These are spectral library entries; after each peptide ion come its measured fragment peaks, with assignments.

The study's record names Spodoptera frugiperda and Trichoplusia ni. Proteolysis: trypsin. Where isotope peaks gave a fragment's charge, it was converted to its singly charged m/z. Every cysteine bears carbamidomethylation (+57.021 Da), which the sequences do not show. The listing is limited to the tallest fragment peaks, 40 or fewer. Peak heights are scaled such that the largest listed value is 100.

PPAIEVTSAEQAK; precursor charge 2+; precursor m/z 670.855
"129.10","11" (y1-H2O)
"130.09","7" (y1-NH3)
"141.10","9" (internal PA-CO)
"147.11","13" (y1)
"169.10","25" (internal PA)
"195.11","7" (b2)
"218.15","16" (y2)
"266.15","18" (b3)
"282.18","10" (internal PAI)
"328.20","7" (y3-H2O)
"329.18","11" (y3-NH3)
"346.21","9" (y3)
"351.24","10" (a4)
"379.23","15" (b4)
"411.23","16" (internal PAIE)
"475.25","7" (y4)
"508.28","19" (b5)
"510.29","6" (internal PAIEV)
"546.29","7" (y5)
"607.35","14" (b6)
"633.32","14" (y6)
"690.38","5" (b7-H2O)
"708.40","9" (b7)
"734.37","31" (y7)
"759.41","7"
"777.42","13" (b8-H2O)
"795.43","9" (b8)
"833.44","26" (y8)
"848.45","7" (b9-H2O)
"866.46","17" (b9)
"944.47","7" (y9-H2O)
"962.48","41" (y9)
"995.51","29" (b10)
"1012.53","6"
"1075.56","28" (y10)
"1123.56","8" (b11)
"1146.60","28" (y11)
"1243.66","44" (y12)
"1322.69","6"
"1340.71","100" (p)
Posterior probability: 0.99

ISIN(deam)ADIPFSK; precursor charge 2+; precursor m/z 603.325
"120.08","15" (imm(F))
"120.50","3"
"129.10","15" (y1-H2O)
"129.21","3"
"130.24","3"
"136.08","7"
"136.13","3"
"143.12","3"
"147.11","6" (y1)
"173.13","26" (a2)
"175.12","8"
"176.63","3"
"178.24","13"
"199.18","4"
"201.12","36" (b2)
"234.14","7" (y2)
"279.12","4"
"316.15","6"
"332.16","6" (internal PFS)
"478.27","100" (y4)
"591.35","19" (y5)
"677.38","5"
"706.38","8" (y6)
"777.42","30" (y7)
"813.42","5"
"848.91","6"
"853.48","5"
"892.44","56" (y8)
"950.50","5"
"1005.52","17" (y9)
"1092.55","20" (y10)
"1093.57","14"
"1206.67","36"
"1208.84","5"
"1559.75","14"
"1694.82","51"
Posterior probability: 0.99

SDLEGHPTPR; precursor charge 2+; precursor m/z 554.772
"123.94","1"
"129.10","3"
"130.09","4"
"136.08","7"
"143.55","2"
"147.11","11"
"157.06","2"
"167.09","2" (internal GH-CO)
"175.12","2" (y1)
"195.09","3" (internal GH)
"203.07","4" (b2)
"229.16","2"
"233.20","2"
"249.16","3"
"272.17","9" (y2)
"277.16","7"
"278.15","16"
"304.17","4" (y5^2)
"310.18","8"
"316.15","3" (b3)
"332.68","3" (y6^2)
"397.20","2" (y7^2)
"452.26","7" (y4-H2O)
"453.25","2" (y4-NH3)
"453.74","12" (y8^2)
"470.27","70" (y4)
"502.61","2"
"511.26","3" (y9^2)
"545.77","7" (p-H2O^2)
"607.33","11" (y5)
"611.28","13" (a6)
"639.27","10" (b6)
"664.35","31" (y6)
"670.35","3"
"793.40","18" (y7)
"799.39","24"
"828.06","2"
"879.45","3"
"906.48","7" (y8)
"1108.55","100"
Posterior probability: 0.99